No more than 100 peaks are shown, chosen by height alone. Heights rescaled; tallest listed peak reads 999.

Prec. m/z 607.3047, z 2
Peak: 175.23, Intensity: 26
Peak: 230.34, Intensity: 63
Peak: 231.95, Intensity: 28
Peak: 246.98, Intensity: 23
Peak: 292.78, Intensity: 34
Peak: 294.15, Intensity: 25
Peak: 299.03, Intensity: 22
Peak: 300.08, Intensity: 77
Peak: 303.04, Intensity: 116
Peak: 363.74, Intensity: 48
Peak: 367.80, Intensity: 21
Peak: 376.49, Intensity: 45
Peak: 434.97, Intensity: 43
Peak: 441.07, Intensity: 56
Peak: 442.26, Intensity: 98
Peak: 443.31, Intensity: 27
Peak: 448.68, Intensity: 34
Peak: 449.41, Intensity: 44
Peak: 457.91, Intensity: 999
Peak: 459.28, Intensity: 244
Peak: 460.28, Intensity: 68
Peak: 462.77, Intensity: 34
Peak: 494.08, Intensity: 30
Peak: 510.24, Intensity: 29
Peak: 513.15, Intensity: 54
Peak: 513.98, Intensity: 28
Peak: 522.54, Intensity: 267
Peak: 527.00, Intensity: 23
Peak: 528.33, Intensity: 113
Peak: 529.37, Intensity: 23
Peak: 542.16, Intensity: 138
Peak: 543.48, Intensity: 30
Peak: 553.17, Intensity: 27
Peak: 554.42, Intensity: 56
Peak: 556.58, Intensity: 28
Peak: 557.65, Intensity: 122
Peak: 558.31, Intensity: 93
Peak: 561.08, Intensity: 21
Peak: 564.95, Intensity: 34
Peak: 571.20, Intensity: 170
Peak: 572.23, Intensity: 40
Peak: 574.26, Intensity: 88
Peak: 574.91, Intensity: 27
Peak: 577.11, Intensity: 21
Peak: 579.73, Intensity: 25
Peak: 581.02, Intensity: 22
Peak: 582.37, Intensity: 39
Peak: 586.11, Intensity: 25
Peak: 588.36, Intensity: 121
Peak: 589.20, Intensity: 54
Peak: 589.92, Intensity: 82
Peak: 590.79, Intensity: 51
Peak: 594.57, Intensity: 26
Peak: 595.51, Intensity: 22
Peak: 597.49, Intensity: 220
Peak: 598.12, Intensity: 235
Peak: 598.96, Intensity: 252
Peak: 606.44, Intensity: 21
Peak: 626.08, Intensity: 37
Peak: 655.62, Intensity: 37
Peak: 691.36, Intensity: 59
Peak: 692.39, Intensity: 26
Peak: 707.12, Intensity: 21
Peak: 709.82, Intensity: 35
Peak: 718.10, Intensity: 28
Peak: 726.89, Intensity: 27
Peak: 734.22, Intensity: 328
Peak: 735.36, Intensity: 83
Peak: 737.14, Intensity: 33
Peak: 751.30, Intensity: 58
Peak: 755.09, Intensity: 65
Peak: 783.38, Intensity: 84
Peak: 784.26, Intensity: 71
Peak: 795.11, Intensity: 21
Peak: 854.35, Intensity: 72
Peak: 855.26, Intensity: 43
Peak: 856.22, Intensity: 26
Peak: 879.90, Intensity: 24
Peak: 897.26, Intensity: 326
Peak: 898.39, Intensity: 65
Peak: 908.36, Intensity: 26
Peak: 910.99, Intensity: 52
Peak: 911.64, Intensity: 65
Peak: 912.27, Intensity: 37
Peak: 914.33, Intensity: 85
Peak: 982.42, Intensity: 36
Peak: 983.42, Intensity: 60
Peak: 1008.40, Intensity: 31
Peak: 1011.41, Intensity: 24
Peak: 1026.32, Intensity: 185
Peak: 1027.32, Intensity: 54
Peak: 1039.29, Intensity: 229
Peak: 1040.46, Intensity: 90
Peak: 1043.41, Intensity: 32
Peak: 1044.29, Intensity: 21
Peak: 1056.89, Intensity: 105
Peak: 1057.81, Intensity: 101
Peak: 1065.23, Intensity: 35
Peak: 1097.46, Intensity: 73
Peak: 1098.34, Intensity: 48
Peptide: VAEYYERAGR, 0.99
Mods: none | Formula: C53H80N16O17 | Precursor mass error: +5.0 ppm | Backbone bonds with an ion: 9 of 9 | Species: Trichococcus patagoniensis | Measured neutral mass: 1212.595 Da
Assigned peaks:
231.95,y2
300.08,b3
303.04,y3
442.26,y4-17
443.31,y4-17 M+1
457.91,y7(2+)
459.28,y4
460.28,y4 M+1
522.54,y8(2+)
557.65,y9(2+)
571.20,y5-17
572.23,y5-17 M+1
588.36,y5
589.20,y5 M+1
598.12,precursor-18(2+)
626.08,b5
734.22,y6-17
735.36,y6-17 M+1
737.14,b6-18
751.30,y6
755.09,b6
897.26,y7-17
898.39,y7-17 M+1
914.33,y7
982.42,b8
1026.32,y8-17
1027.32,y8-17 M+1
1039.29,b9
1040.46,b9 M+1
1043.41,y8
1044.29,y8 M+1

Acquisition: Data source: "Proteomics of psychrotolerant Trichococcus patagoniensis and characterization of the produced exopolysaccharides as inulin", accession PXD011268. Taxonomy: Trichococcus patagoniensis. Protein cleavage by trypsin. MS2 spectra: CID, acquired on LTQ Orbitrap. Fragment m/z values are accurate only to about 0.5.